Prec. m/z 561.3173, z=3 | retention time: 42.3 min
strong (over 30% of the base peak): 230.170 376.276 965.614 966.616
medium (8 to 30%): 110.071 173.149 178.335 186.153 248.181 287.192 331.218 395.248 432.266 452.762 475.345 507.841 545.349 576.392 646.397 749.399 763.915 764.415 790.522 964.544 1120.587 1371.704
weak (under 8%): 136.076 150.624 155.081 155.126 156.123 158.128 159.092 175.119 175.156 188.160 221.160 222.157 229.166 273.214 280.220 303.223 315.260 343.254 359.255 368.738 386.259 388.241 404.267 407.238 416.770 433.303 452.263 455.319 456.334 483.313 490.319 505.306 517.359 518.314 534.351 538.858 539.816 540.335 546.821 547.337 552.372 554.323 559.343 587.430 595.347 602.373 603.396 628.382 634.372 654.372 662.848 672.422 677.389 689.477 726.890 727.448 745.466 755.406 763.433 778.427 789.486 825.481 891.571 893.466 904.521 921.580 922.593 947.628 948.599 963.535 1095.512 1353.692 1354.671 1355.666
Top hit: [TMT6plex]-K[TMT6plex]SDDTDWK[TMT6plex]
Conf.: 99%
Mods: a TMT 6/10/11-plex tag on the N-terminus, a TMT 6/10/11-plex tag on K1 and a TMT 6/10/11-plex tag on K8
Molecular formula: C66[13C]12H123N14[15N]3O23
Matched intensity: 28%
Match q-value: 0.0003
Labelled peaks:
imm. W 159.092
tag ion 230.170
y1-NH3 359.255
y1 376.276
b3++ 395.248
b4++ 452.762
b1 587.430
y3 677.389
y4 778.427
b3 789.486
y5 893.466
b4 904.521
y7 1095.512
b6 1120.587

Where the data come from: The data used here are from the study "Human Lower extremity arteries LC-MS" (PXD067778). Sample source (organism): Homo sapiens. The sample: material: lower extremity artery. enzyme=trypsin. Instrument and fragmentation method: TripleTOF 5600, HCD.